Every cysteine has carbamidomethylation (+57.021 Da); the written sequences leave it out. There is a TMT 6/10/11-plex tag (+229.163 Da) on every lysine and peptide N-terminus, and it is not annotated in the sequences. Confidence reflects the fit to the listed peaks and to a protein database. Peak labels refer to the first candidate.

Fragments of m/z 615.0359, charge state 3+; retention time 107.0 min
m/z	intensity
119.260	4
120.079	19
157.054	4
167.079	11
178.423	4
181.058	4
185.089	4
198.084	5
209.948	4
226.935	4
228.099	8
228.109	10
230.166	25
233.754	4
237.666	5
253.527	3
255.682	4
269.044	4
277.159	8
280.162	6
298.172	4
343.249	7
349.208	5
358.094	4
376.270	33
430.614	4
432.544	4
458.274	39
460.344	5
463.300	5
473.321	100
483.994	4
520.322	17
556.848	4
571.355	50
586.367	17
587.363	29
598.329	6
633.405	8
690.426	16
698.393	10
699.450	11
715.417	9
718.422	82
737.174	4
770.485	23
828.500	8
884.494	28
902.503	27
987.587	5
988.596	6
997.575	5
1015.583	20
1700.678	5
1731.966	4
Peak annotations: y1 (376.270); y2 (473.321); y3 (587.363); y4 (715.417); y5 (828.500); b1 (343.249); b2 (458.274); b3 (571.355); b4 (718.422); b6 (902.503); b7 (1015.583); y4-NH3 (698.393); b6-H2O (884.494); b7-H2O (997.575); a4 (690.426); a7 (987.587); int. PS-H2O (167.079); int. PS (185.089); int. PSL-H2O (280.162); int. PSL (298.172); F immonium (120.079); intact tag (230.166); a7 iso1 (988.596)
Sequences that fit:
#1 IDLFPSLLQNPK (0.99)
Mods: only the fixed ones | Monoisotopic mass: 1842.1021 Da | Precursor error: -8.8 ppm | Matched intensity: 73% | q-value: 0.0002 | Protein: Zinc finger protein 318 (Znf318, Q99PP2) | Measured neutral mass: 1842.086 Da | Residues the ladder does not order: P5-S6

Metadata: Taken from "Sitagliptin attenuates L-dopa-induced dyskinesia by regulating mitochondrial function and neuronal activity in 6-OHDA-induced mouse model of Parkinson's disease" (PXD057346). Source species: Mus musculus. Recorded for this sample: run type: fraction series; material: striatum; mixed conditions: vehicle + L-dopa and sitagliptin + L-dopa; fraction: fraction 05. enzyme=trypsin. The instrument was Orbitrap Exploris 240, and the fragmentation method was HCD.